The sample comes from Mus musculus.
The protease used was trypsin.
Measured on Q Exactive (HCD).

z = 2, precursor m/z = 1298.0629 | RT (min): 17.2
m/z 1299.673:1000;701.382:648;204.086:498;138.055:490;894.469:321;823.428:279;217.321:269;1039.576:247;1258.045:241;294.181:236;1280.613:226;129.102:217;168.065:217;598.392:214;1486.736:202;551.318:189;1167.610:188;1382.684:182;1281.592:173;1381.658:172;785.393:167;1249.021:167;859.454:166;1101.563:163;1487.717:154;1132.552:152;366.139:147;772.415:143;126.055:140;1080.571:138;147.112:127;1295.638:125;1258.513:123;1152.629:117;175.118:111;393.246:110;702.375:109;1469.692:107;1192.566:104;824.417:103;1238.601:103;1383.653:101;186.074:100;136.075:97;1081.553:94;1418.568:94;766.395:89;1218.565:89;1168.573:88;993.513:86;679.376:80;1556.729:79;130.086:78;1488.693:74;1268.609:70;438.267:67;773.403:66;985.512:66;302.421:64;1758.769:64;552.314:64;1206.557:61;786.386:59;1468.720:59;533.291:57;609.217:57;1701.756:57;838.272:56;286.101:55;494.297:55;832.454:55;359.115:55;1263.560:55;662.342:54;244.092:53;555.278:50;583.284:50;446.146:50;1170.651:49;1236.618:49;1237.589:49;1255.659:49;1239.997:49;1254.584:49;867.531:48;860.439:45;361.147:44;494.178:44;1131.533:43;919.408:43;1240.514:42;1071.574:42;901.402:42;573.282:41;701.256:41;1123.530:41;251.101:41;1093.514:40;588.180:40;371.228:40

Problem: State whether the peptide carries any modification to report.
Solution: Modifications to report: none.

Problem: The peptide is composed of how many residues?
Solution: Number of residues: 27.

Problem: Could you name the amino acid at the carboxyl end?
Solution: K = lysine.

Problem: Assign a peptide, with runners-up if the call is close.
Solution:
1. YSQDDNDGGSSSSGASSVAGSQGTVFK (high, 99%)

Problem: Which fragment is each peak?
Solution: [(894.47, "y9"), (823.43, "y8"), (294.18, "y2"), (129.10, "y1-H2O"), (551.32, "y5"), (1167.61, "y12"), (1382.68, "y15"), (1080.57, "y11"), (147.11, "y1"), (1295.64, "y14"), (393.25, "y3"), (136.08, "Y immonium"), (766.40, "y7"), (679.38, "y6"), (1556.73, "y17"), (130.09, "y1-NH3"), (609.22, "b5"), (838.27, "b7"), (494.30, "y4"), (662.34, "y6-NH3"), (446.15, "int(SQDD)"), (361.15, "b3-H2O"), (494.18, "b4"), (251.10, "b2")]

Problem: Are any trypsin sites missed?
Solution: Missed sites: 0.

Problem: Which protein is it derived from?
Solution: SUN domain-containing protein 2 (Sun2, Q8BJS4), residues 11 to 37 (shared; other genes: 1).

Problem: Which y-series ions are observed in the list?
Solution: y1, y2, y3, y4, y5, y6, y7, y8, y9, y11, y12, y14, y15 and y17.

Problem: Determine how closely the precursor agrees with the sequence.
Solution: The calculated value is m/z 1298.0575, and the resulting error is +4.2 ppm.